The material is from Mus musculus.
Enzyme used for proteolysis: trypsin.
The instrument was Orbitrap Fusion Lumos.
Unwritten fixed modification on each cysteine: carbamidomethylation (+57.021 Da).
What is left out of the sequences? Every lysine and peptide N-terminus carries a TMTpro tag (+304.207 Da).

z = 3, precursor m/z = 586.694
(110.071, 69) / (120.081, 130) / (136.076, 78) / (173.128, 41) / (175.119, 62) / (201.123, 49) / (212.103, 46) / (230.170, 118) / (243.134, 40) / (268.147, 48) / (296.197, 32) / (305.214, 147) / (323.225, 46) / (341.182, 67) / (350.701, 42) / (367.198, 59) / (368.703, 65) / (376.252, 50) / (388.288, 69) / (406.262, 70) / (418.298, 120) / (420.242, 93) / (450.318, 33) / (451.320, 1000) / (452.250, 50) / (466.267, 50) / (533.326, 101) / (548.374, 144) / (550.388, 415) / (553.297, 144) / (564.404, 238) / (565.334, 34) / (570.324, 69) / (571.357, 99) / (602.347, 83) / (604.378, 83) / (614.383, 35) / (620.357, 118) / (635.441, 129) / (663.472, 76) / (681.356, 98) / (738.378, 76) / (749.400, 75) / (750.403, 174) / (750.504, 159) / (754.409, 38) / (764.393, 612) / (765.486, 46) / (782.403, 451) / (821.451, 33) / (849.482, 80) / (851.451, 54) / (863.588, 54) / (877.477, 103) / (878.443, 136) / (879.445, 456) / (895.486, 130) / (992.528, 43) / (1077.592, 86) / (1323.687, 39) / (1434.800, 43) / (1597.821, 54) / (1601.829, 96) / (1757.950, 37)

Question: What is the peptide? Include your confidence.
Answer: TM(ox)QTLLSLVK
Confidence in the match: confident

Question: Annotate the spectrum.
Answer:
451.32,y1
550.39,y2
663.47,y3
750.50,y4
863.59,y5
406.26,b1
553.30,b2
681.36,b3
782.40,b4
895.49,b5
764.39,b4-H2O
877.48,b5-H2O
1077.59,b7-H2O
754.41,a4
173.13,int LS-CO
201.12,int LS
305.21,whole tag
Likely also present: DLSEELEALK (3+, m/z 585.67): b2 533.33, y2 564.40, b3 620.36, y3 635.44, b4 749.40, b5 878.44